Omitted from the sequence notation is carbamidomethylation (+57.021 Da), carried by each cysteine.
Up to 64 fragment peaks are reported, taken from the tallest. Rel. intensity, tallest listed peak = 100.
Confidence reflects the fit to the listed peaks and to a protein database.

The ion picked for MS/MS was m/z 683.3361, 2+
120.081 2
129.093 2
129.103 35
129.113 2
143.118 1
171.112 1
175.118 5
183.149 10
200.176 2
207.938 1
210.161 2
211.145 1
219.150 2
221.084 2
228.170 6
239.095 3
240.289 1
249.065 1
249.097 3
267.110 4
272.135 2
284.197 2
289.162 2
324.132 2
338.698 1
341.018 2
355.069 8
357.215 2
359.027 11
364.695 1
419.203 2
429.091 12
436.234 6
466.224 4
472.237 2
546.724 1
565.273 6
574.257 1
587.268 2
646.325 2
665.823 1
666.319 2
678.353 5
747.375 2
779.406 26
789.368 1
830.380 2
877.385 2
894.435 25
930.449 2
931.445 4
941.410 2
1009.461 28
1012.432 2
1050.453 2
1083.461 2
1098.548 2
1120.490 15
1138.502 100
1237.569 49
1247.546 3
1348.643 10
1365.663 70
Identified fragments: 175.118 [y1], 289.162 [y2], 436.234 [y3], 565.273 [y4], 678.353 [y5], 779.406 [y6], 894.435 [y7], 1009.461 [y8], 1138.502 [y9], 1237.569 [y10], 228.170 [b2], 357.215 [b3], 472.237 [b4], 587.268 [b5], 930.449 [b8], 272.135 [y2-NH3], 419.203 [y3-NH3], 1120.490 [y9-H2O], 210.161 [b2-H2O], 211.145 [b2-NH3], 200.176 [a2], 1365.663 [p], 120.081 [Imm-F], 129.113 [Imm-R]
Candidate peptides:
1) KVEDDTIEFNR (very strong)
Modified residues: none
Chemical formula: C58H92N16O22
Precursor mass error: +0.3 ppm
Share of listed intensity explained: 71%
Bonds covered: 10 of 10
From protein: Septin (LOC113502852, A0A7E5WI61)
Position in protein: 389-399
Taxon: Trichoplusia ni
Neutral mass: 1364.658 Da

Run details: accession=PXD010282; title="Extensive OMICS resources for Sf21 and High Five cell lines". Species listed for the study: Spodoptera frugiperda and Trichoplusia ni. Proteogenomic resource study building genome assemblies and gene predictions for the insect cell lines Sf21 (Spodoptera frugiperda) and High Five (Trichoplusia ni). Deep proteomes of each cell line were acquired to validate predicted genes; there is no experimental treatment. The sample: strain: High Five; material: cells; extract: tryptic peptides, high pH reversed-phase prefractionated; method: MaxQuant Andromeda peak list, HCD FTMS. Proteins were cut into peptides with trypsin. Where isotope peaks gave a fragment's charge, it was converted to its singly charged m/z.